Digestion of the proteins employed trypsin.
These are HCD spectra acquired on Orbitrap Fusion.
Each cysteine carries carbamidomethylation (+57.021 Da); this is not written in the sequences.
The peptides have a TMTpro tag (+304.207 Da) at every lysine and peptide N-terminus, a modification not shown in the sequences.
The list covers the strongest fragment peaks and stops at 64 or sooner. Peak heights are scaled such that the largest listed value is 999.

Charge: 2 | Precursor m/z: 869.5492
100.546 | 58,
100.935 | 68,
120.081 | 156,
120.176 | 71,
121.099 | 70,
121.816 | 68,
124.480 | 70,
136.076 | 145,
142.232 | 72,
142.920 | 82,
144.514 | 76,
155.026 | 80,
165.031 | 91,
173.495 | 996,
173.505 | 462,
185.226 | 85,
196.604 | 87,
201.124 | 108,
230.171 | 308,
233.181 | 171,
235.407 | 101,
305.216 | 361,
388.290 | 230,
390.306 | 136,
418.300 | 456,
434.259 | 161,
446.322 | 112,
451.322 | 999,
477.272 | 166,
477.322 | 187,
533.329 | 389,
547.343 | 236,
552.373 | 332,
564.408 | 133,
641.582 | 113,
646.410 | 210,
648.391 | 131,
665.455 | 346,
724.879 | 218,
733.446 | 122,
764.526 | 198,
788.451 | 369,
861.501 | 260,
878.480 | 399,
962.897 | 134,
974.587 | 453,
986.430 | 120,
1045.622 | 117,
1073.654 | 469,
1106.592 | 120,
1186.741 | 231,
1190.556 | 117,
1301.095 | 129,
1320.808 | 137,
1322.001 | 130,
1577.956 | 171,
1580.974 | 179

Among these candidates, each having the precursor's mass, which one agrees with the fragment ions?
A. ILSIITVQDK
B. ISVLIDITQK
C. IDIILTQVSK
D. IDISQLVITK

IDISQLVITK, candidate D. Count of matched b and y ions: 3 for A, 3 for B, 5 for C and 13 for D.

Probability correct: 0.99
Labelled peaks:
| m/z | ion |
|---|---|
| 305.22 | cleaved tag |
| 390.31 | a1 |
| 418.30 | b1 |
| 451.32 | y1 |
| 533.33 | b2 |
| 552.37 | y2 |
| 646.41 | b3 |
| 665.46 | y3 |
| 733.45 | b4 |
| 764.53 | y4 |
| 861.50 | b5 |
| 974.59 | b6 |
| 1073.65 | b7 |
| 1186.74 | b8 |
| 1320.81 | y9 |